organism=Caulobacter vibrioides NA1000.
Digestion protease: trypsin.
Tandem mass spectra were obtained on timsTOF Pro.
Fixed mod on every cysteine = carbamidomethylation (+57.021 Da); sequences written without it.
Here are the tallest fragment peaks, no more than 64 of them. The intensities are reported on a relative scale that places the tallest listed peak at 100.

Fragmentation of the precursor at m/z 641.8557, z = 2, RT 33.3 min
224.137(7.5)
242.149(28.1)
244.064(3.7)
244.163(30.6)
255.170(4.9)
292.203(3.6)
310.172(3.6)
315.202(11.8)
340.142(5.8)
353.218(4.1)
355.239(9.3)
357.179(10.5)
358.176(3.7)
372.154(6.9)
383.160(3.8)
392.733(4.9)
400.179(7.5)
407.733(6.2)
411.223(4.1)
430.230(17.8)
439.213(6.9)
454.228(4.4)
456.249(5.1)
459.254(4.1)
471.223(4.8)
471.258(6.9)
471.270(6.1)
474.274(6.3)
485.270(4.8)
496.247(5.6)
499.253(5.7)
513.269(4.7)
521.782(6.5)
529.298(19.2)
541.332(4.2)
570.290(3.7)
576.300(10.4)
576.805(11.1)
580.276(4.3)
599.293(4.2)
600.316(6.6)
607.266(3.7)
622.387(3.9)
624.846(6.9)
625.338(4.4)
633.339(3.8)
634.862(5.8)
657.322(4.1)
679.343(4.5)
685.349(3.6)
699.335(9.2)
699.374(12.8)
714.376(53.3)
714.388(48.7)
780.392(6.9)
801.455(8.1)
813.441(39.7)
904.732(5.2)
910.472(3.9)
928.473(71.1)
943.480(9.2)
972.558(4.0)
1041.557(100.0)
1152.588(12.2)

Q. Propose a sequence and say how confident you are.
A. IQIDVGQVDAPK 99%

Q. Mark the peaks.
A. 224.137 (b2-H2O), 242.149 (b2), 244.163 (y2), 315.202 (y3), 355.239 (b3), 357.179 (QID internal), 400.179 (DVGQ internal), 430.230 (y4), 529.298 (y5), 576.300 (y11-H2O²⁺), 576.805 (y11-NH3²⁺), 633.339 (p-NH3²⁺), 714.376 (y7), 813.441 (y8), 910.472 (y9-H2O), 928.473 (y9), 1041.557 (y10), 1152.588 (y11-NH3)

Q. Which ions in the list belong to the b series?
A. b2 and b3.

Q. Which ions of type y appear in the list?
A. y2, y3, y4, y5, y7, y8, y9 and y10.

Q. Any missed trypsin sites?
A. Zero missed sites.